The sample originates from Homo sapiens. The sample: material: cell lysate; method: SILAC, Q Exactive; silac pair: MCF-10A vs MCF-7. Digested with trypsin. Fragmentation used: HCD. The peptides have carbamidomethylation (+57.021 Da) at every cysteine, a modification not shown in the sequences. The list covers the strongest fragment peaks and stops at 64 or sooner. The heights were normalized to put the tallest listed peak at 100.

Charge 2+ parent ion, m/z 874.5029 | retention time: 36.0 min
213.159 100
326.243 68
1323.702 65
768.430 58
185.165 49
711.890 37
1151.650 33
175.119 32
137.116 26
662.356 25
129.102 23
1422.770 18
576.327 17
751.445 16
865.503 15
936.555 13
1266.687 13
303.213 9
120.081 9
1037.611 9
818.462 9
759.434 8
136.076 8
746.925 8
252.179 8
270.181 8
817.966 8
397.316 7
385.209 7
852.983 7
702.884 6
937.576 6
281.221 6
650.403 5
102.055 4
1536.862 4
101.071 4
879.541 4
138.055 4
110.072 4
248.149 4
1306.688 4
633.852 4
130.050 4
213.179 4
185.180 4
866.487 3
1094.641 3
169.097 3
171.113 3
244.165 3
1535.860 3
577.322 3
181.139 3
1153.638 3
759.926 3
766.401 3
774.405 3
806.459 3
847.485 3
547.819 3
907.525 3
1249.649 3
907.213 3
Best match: LVLVGDGGTGKTTFVKR (confidence 99%)
Modified residues: none
Precursor mass error: -4.6 ppm
Explained intensity: 80%
Backbone bonds with an ion: 14 of 16
Source protein: GTP-binding nuclear protein Ran (RAN, P62826)
Order not shown by the fragments: T13-V15
Labelled peaks: {"b2": 213.159, "b3": 326.243, "y13": 1323.702, "y15^2": 768.430, "a2": 185.165, "y14^2": 711.890, "y11": 1151.650, "y1": 175.119, "y13^2": 662.356, "y14": 1422.770, "y11^2": 576.327, "y6": 751.445, "precursor-18^2": 865.503, "y8": 936.555, "y12": 1266.687, "y2": 303.213, "imm F": 120.081, "y9": 1037.611, "y16^2 iso1": 818.462, "y15-18^2": 759.434, "internal LVG": 270.181, "y16^2": 817.966, "internal LVGD": 385.209, "y14-18^2": 702.884, "y5": 650.403, "y15 iso1": 1536.862, "y7": 879.541, "y13-17": 1306.688, "y12^2": 633.852, "y10": 1094.641, "y15": 1535.860, "y15-17^2": 759.926, "y10^2": 547.819, "y12-17": 1249.649}